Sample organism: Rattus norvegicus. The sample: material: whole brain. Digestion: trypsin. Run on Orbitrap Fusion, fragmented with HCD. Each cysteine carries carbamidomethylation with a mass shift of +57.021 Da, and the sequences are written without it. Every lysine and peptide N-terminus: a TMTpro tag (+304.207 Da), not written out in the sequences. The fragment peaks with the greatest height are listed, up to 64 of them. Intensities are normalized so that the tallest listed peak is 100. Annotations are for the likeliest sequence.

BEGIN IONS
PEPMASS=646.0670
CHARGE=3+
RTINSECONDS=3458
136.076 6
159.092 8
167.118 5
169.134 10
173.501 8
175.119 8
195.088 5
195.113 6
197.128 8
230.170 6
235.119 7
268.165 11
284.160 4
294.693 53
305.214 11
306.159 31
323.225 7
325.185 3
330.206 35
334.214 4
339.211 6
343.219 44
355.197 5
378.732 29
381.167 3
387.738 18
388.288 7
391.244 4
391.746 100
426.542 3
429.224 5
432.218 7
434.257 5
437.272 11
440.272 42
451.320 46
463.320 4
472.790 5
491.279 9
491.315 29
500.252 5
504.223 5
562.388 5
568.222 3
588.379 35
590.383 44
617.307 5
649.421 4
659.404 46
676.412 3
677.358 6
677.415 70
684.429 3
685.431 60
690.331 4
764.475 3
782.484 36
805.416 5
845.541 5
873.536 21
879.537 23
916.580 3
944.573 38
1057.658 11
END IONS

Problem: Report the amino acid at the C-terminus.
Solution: Lysine, K.

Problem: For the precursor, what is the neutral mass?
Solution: The neutral mass is 1935.179 Da, from (m/z − 1.00728) × 3.

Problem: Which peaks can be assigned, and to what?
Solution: y1 = 451.320; y2 = 588.379; y2²⁺ = 294.693; y3 = 685.431; y3²⁺ = 343.219; y4 = 782.484; y4²⁺ = 391.746; y5 = 879.537; y5²⁺ = 440.272; b2 = 491.315; b3 = 590.383; b4 = 677.415; b6 = 873.536; b7 = 944.573; b8 = 1057.658; y4-H2O = 764.475; b4-H2O = 659.404; a2 = 463.320; a3 = 562.388; a4 = 649.421; a6 = 845.541; a7 = 916.580; internal-PP-CO = 167.118; internal-PV-CO = 169.134; internal-PP = 195.113; internal-PV = 197.128; internal-PH = 235.119; internal-PVA = 268.165; internal-VSP = 284.160; internal-SPVA = 355.197; internal-PPPH = 429.224; cleaved tag = 305.214

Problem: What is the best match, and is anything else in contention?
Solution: SVVSPVALPPPHK - confident

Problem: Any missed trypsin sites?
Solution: The peptide contains none.

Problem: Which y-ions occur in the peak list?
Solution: y1, y2, y3, y4 and y5.

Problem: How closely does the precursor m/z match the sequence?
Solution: The theoretical m/z is 646.0674, which gives an error of -0.6 ppm.

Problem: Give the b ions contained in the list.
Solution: b2, b3, b4, b6, b7 and b8.